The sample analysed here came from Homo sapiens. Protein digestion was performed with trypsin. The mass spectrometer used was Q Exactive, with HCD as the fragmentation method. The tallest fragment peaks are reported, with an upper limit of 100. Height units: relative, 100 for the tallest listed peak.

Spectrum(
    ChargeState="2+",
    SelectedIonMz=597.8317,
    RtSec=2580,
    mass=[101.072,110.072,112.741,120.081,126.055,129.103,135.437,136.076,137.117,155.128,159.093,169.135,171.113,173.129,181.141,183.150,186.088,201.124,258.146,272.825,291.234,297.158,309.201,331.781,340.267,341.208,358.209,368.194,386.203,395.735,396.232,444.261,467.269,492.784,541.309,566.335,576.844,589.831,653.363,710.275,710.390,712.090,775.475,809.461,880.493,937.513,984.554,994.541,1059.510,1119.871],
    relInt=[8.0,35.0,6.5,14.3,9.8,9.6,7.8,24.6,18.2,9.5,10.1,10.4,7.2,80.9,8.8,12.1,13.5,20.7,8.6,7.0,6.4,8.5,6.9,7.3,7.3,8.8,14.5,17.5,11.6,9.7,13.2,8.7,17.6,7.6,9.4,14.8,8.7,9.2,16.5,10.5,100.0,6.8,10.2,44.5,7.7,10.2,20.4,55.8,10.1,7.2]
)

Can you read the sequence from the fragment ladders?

Precursor neutral mass is 1193.649 Da (m/z 597.8317, charge state 2+).

y ladder as read from the C-terminus, with water plus a proton (19.018) as the base:
y1 181.141: +162.123 = R(+6.02)
y(n) 309.201: +128.060 = a gap that could be Q, or A + G
y(n) 396.232: +87.031 = S
y(n) 467.269: +71.037 = A
y(n) 566.335: +99.066 = V
y(n) 653.363: +87.028 = S
y(n) 710.390: +57.027 = G
y(n) 809.461: +99.071 = V
y(n) 880.493: +71.032 = A
y(n) 937.513: +57.020 = G
y(n) 994.541: +57.028 = G
Final y -> MH+: 200.12 = a gap that could be L/I + S, or T + V

b series read N-terminus first; origin at a proton (1.007):
b2 201.124: +200.117 = a gap that could be L/I + S, or T + V
b3 258.146: +57.022 = G
b(n) 386.203: +128.057 = a gap that could be Q, or A + G

The steps fix (200.117 Da)GGAVGSVAS(128.060 Da)R(+6.02), where a mass stands for residues that they leave open.

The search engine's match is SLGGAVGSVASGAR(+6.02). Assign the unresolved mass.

200.117: SL, 200.116 by calculation
128.060: GA, 128.059 by calculation
Calculated mass 1193.646 Da; observed 1193.649 Da.

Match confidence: 0.99
Fragment ions: 181.141 -> y1, 309.201 -> y3, 396.232 -> y4, 467.269 -> y5, 566.335 -> y6, 653.363 -> y7, 710.390 -> y8, 809.461 -> y9, 880.493 -> y10, 937.513 -> y11, 994.541 -> y12, 201.124 -> b2, 258.146 -> b3, 386.203 -> b5, 297.158 -> b4-18, 368.194 -> b5-18, 173.129 -> a2, 358.209 -> a5, 171.113 -> int. LG, 186.088 -> int. GGA